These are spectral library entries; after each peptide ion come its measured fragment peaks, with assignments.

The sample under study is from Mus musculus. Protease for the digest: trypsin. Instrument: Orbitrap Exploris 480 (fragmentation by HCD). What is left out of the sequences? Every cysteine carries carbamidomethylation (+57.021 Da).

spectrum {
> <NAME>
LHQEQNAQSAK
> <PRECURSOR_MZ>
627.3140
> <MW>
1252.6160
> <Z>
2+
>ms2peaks
* 110.071 47 [imm(H)]
* 112.942 5
* 129.102 25 [y1-H2O+]
* 130.086 11 [y1-NH3+]
* 147.113 25 [y1+]
* 166.061 39
* 167.093 6
* 178.134 11
* 218.150 11 [y2+]
* 223.155 32 [a2+]
* 227.796 13
* 234.120 30
* 234.146 19
* 251.118 10
* 251.150 100 [b2+]
* 266.126 11 [internal-HQ]
* 294.118 5
* 305.182 20 [y3+]
* 314.143 7
* 349.170 6
* 354.140 6
* 379.208 18 [b3+]
* 416.217 7 [y4-NH3+]
* 422.214 8
* 426.916 5
* 433.241 11 [y4+]
* 475.702 7
* 484.705 8
* 493.240 11 [y9-H2O++]
* 495.696 6
* 504.287 6
* 504.717 6
* 553.252 13
* 553.746 9
* 554.220 12
* 570.772 59 [y10++]
* 615.273 6
* 618.315 14 [y6+]
* 619.299 7
* 729.367 6
* 746.384 17 [y7+]
* 750.358 9 [b6+]
* 792.292 8
* 821.398 8 [b7+]
* 831.346 12
* 875.421 31 [y8+]
* 969.422 6
* 985.465 11 [y9-H2O+]
* 986.453 27 [y9-NH3+]
* 1003.478 58 [y9+]
* 1019.418 10
* 1025.453 9
}
Match confidence: 99%